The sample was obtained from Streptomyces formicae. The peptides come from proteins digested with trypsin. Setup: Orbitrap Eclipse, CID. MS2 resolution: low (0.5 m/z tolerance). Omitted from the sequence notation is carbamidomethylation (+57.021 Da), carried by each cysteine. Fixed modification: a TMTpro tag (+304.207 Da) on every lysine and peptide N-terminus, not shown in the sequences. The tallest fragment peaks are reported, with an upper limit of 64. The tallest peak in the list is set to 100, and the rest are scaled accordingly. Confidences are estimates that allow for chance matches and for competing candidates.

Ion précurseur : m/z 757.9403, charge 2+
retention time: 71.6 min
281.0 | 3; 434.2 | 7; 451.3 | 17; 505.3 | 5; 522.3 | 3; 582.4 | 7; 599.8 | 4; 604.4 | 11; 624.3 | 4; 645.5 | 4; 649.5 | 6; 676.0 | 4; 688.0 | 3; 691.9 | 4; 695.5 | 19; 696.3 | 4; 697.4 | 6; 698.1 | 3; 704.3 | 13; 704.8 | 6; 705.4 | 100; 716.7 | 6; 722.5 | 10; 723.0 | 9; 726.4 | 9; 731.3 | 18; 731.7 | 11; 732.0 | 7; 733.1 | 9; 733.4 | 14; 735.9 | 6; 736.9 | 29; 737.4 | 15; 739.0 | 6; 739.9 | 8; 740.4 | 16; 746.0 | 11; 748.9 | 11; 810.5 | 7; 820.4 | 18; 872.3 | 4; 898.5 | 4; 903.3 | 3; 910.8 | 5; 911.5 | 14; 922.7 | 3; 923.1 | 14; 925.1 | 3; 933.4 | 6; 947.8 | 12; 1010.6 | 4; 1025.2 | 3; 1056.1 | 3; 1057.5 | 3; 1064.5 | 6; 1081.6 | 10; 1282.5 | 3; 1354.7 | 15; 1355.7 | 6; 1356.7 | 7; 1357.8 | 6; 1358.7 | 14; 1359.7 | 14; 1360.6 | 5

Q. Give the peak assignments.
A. y1 +K = 451.3; y2 +M = 582.4; y3 +L = 695.5; y4 +D = 810.5; y5 +T = 911.5; y6 +V = 1010.6; y7 +A = 1081.6; b2 +EA = 505.3; b3 +V = 604.4; b4 +T = 705.4; b5 +D = 820.4; b6 +L = 933.4; b7 +M = 1064.5; parent-H2O++ = 748.9

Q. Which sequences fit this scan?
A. EAVTDLMK
Confidence: confident, 99%

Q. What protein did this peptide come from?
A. Transcriptional regulator (KY5_7255c, A0A291QLD5), residues 385 to 392.

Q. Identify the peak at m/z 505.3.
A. You are looking at b2 at m/z 505.3, which corresponds to the first 2 residues (EA), charge 1+.

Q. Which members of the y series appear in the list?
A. y1, y2, y3, y4, y5, y6 and y7.